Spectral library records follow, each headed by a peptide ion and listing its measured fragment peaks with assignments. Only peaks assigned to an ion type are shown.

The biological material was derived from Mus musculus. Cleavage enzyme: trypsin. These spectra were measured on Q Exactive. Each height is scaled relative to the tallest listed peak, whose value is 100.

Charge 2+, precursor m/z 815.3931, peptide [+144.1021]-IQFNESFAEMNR
145.108 | 100 tag ion
854.383 | 47 y7
175.119 | 47 y1
420.203 | 41 y3
258.193 | 41 b1
1244.537 | 37 y10
386.252 | 36 b2
1372.596 | 34 y11
1097.469 | 32 y9
272.135 | 27 y2-NH3
230.198 | 26 a1
1355.573 | 23 y11-NH3
120.081 | 19 imm F
983.426 | 18 y8
620.283 | 17 y5
647.364 | 16 b4
403.176 | 15 y3-NH3
767.351 | 15 y6
533.321 | 14 b3
244.093 | 13 int NE
373.150 | 12 int FNE-H2O
776.408 | 12 b5
1080.443 | 12 y9-NH3
158.093 | 11 y1-NH3
505.326 | 11 a3
549.245 | 11 y4
289.162 | 11 y2
1354.586 | 10 y11-H2O
845.427 | 10 b6-H2O
863.439 | 9 b6
201.087 | 9 int AE
965.412 | 9 y8-H2O
313.114 | 9 int NES-H2O
262.119 | 8 int FN
358.257 | 8 a2
348.155 | 8 int FAE
435.187 | 8 int ESFA
306.145 | 6 int SFA
235.108 | 6 int SF
276.134 | 6 int QF
331.125 | 6 int NES
246.091 | 6 int MN
391.161 | 5 int FNE
112.087 | 5 imm R-NH3
248.139 | 5 int QF-CO
532.215 | 5 y4-NH3
1227.515 | 5 y10-NH3
226.082 | 5 int NE-H2O
219.113 | 5 int FA
How sure: 99%

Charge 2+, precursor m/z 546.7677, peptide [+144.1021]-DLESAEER
175.119 | 100 y1
260.136 | 73 b1
304.161 | 72 y2
833.400 | 69 y7
591.274 | 55 y5
720.316 | 36 y6
502.264 | 34 b3
145.109 | 32 tag ion
158.092 | 22 y1-NH3
589.296 | 22 b4
789.375 | 18 b6
373.220 | 17 b2
571.285 | 16 b4-H2O
642.322 | 16 b5-H2O
660.333 | 15 b5
287.135 | 14 y2-NH3
504.243 | 11 y4
345.226 | 9 a2
102.055 | 8 imm E
112.087 | 8 imm R-NH3
702.305 | 7 y6-H2O
574.248 | 5 y5-NH3
918.422 | 5 b7
286.152 | 5 y2-H2O
433.204 | 5 y3
288.119 | 4 int ESA
How sure: 99%

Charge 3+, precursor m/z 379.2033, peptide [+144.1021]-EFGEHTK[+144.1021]
110.071 | 100 imm H
291.215 | 74 y1
392.263 | 64 y2
145.108 | 36 tag ion
478.242 | 26 b3
274.152 | 24 b1
607.286 | 17 b4
246.156 | 14 a1
256.159 | 14 y3-H2O^2
579.291 | 13 a4
421.221 | 10 b2
374.252 | 10 y2-H2O
120.081 | 9 imm F
102.055 | 7 imm E
511.312 | 6 y3-H2O
221.104 | 5 int HT-H2O
239.114 | 5 int HT
265.165 | 4 y3^2
How sure: 99%

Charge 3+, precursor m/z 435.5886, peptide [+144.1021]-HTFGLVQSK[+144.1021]
378.247 | 100 y2
291.215 | 86 y1
489.279 | 66 y3-NH3
587.306 | 62 b4
110.071 | 41 imm H
145.108 | 25 tag ion
700.391 | 20 b5
120.081 | 19 imm F
506.306 | 18 y3
672.396 | 18 a5
488.297 | 16 y3-H2O
244.651 | 11 y3-H2O^2
400.234 | 11 b6^2
282.168 | 10 b1
383.216 | 10 b2
569.296 | 9 b4-H2O
360.237 | 7 y2-H2O
101.071 | 7 imm Q
530.285 | 6 b3
294.156 | 5 b4^2
605.374 | 5 y4
502.289 | 4 a3
How sure: 99%